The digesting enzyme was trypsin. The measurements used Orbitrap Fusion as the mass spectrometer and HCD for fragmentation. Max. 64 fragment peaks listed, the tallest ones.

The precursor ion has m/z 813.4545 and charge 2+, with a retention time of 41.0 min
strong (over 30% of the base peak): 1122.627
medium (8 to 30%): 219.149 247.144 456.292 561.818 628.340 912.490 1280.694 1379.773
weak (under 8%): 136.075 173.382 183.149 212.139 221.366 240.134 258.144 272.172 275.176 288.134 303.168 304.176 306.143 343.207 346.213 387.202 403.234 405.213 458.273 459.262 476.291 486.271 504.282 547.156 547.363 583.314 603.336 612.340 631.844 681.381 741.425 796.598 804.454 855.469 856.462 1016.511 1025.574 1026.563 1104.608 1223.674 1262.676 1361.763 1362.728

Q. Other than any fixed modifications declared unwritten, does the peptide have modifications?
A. No, none.

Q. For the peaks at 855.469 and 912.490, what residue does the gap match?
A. That is a gap of 57.021, so it matches glycine (G) (residue mass 57.021).

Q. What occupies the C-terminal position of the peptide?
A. Arginine (R)

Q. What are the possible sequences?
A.
* FVVGTPIGNLGDLAPR (firm)

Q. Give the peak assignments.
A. 219.149 = a2, 240.134 = int. VGT-H2O, 247.144 = b2, 258.144 = int. VGT, 272.172 = y2, 343.207 = y3, 346.213 = b3, 403.234 = b4, 456.292 = y4, 486.271 = b5-H2O, 504.282 = b5, 561.818 = y11++, 603.336 = y12-H2O++, 612.340 = y12++, 628.340 = y6, 631.844 = y13-H2O++, 681.381 = y14-H2O++, 741.425 = y7, 804.454 = precursor-H2O++, 855.469 = y8, 912.490 = y9, 1025.574 = y10, 1104.608 = y11-H2O, 1122.627 = y11, 1223.674 = y12, 1262.676 = y13-H2O, 1280.694 = y13, 1361.763 = y14-H2O, 1362.728 = y14-NH3, 1379.773 = y14

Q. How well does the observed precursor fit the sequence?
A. The calculated value is m/z 813.4541, and the resulting error is +0.5 ppm.

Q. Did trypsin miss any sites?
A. Count: 0.